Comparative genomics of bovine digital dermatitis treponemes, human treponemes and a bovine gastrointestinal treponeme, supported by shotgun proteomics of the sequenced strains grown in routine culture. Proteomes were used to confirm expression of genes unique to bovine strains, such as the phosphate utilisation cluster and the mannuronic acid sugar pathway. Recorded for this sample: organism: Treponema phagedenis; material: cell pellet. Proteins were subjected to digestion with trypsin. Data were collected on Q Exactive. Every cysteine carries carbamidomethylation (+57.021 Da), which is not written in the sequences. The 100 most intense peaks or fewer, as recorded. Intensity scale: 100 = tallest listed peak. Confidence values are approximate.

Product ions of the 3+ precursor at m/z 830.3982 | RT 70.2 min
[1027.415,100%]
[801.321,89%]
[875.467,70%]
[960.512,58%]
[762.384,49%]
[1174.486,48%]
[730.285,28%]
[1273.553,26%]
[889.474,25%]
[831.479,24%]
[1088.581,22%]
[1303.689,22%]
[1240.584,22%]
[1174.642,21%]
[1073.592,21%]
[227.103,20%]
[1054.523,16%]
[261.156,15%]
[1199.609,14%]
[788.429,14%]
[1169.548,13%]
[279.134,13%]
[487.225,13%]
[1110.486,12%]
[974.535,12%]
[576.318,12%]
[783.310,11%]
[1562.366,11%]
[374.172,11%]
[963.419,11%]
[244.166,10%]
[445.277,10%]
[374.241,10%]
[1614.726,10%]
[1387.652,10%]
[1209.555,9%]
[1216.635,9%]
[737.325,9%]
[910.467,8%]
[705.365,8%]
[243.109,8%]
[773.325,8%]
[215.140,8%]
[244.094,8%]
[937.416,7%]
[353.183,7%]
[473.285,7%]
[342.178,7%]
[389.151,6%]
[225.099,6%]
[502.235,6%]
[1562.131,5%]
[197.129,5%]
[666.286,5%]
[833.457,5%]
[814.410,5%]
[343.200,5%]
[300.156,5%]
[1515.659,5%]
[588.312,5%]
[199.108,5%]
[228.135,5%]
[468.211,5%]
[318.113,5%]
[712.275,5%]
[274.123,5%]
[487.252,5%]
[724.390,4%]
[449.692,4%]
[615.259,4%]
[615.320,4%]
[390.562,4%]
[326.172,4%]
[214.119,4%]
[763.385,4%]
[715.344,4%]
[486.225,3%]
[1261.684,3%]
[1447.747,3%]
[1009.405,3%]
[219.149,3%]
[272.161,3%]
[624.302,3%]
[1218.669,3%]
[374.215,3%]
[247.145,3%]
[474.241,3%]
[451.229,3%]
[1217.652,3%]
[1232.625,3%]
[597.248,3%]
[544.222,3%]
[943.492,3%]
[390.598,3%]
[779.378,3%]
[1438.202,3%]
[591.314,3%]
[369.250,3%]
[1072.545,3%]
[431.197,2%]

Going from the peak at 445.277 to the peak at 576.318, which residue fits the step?
The interval measures 131.041 and matches methionine (M), residue mass 131.040.

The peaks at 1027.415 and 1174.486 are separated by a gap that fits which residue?
The gap comes to 147.071. The residue that fits is phenylalanine (F), residue mass 147.068.

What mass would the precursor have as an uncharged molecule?
Evaluating 3 × (m/z − 1.00728) gives 2488.173 Da.

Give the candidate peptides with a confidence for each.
{"HSAM(+15.99)TADAPEFVQNVLGEMALNK": "99%"}

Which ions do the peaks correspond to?
internal PE-CO 199.108; internal NV 214.119; internal FV-CO 219.149; b2 225.099; internal PE 227.103; internal VQ 228.135; internal QN 243.109; internal FV 247.145; y2 261.156; internal LGE 300.156; internal GEM 318.113; internal VQN 342.178; y6^2 353.183; internal PEF 374.172; y3 374.241; internal GEMA 389.151; internal LGEM 431.197; y4 445.277; b9^2 449.692; b5 544.222; y5 576.318; b6-H2O 597.248; b6 615.259; b7-CH4SO 666.286; y6 705.365; b7-H2O 712.275; internal PEFVQN 715.344; b7 730.285; b8-CH4SO 737.325; y7 762.384; y7+i 763.385; a8 773.325; b8-H2O 783.310; b8 801.321; y8 875.467; b10-CH4SO 963.419; y9 974.535; b10-H2O 1009.405; b10 1027.415; y10 1088.581; b11-CH4SO 1110.486; b11 1174.486; y11-NH3 1199.609; b12-CH4SO 1209.555; y11 1216.635; b12 1273.553; b14 1515.659; b15 1614.726
Another precursor seems to contribute: WGIETIATSLDVAQR/2 at m/z 830.44, with y3 374.215; y4 473.285; y5 588.312; y7 788.429; y8 889.474; y9 960.512; y10 1073.592; y11 1174.642; y12 1303.689